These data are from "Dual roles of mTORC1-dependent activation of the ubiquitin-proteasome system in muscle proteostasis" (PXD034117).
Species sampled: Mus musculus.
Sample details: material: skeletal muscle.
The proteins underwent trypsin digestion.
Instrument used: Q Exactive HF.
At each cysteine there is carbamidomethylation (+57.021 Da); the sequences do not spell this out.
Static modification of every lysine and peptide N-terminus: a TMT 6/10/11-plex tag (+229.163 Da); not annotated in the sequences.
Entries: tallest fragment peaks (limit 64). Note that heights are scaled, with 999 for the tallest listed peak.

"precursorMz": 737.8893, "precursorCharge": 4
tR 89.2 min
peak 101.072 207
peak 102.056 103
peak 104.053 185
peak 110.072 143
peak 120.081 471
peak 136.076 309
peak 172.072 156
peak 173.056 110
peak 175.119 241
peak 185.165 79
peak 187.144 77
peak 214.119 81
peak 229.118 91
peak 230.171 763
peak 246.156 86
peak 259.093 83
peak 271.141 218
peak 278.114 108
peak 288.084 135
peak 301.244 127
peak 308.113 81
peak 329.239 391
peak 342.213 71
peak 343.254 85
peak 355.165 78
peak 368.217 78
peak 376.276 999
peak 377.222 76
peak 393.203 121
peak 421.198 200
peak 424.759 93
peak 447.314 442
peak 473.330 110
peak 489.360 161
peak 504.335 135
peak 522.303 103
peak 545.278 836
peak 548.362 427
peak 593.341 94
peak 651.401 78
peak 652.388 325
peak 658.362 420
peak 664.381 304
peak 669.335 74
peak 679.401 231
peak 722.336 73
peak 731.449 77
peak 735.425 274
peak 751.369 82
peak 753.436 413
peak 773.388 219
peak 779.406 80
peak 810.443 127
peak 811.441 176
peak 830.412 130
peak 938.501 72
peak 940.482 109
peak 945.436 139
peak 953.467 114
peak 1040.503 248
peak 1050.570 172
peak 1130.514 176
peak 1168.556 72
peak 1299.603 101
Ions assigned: 175.119 y1+; 246.156 y2+; 522.303 y4+; 593.341 y5+; 664.381 y6+; 779.406 y7+; 953.467 y9+; 1040.503 y10+; 1168.556 y11+; 1299.603 y12+; 329.239 b1+; 652.388 b4+; 753.436 b5+; 342.213 y3-NH3+; 735.425 b5-H2O+; 1050.570 b8-H2O+; 301.244 a1+; 271.141 int(VGN); 101.072 Imm-Q; 102.056 Imm-E; 104.053 Imm-M; 136.076 Imm-Y; 230.171 intact tag
Best candidate: VPPETIDSVIVGNVMQSSSDAAYLAR
Conf.: 0.99
Alternative assignments: none
Modifications: only the fixed ones | Chemical formula: C125[13C]4H211N32[15N]O43S | Calculated mass: 2947.5164 Da | Error: +4.0 ppm | Intensity explained: 40% | Bonds covered: 13 of 25 | Observed mass: 2947.528 Da | Residues whose order the peaks leave open: P2-E4, I6-V14, Y23-L24